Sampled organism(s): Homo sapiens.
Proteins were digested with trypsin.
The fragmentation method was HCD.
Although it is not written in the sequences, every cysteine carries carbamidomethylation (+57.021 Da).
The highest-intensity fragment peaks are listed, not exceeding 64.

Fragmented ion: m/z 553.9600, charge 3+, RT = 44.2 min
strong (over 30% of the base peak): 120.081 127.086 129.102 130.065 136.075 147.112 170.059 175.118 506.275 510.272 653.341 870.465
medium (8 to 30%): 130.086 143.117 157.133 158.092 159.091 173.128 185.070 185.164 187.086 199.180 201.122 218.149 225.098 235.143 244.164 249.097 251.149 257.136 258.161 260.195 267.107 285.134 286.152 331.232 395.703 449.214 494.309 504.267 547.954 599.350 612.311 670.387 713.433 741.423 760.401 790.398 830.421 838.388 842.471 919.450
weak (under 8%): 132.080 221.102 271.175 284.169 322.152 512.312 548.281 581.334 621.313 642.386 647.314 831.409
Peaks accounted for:
m/z 653.341: y5
m/z 870.465: b8
m/z 506.275: y4
m/z 120.081: Imm-F
m/z 175.118: y1
m/z 741.423: b7
m/z 395.703: y6^2+
m/z 842.471: a8
m/z 790.398: y6
m/z 670.387: b6
m/z 504.267: b9^2+
m/z 286.152: b2
m/z 494.309: b4-H2O
m/z 285.134: int(HF)
m/z 713.433: a7
m/z 173.128: int(LS-CO)
m/z 919.450: y7
m/z 267.107: int(EH)
m/z 599.350: b5
m/z 612.311: b11-H2O^2+
m/z 547.954: precursor-H2O^3+
m/z 249.097: int(EH-H2O)
m/z 201.122: int(LS)
m/z 158.092: y1-NH3
m/z 271.175: y2-NH3
m/z 548.281: precursor-NH3^3+
m/z 621.313: b11^2+
m/z 512.312: b4
m/z 581.334: b5-H2O
Match: REILSAAEHFSMIR
Match confidence: 50%
Lower-ranked matches: REIISAAEHFSMIR 50%
These differ only by I and L, which have the same mass.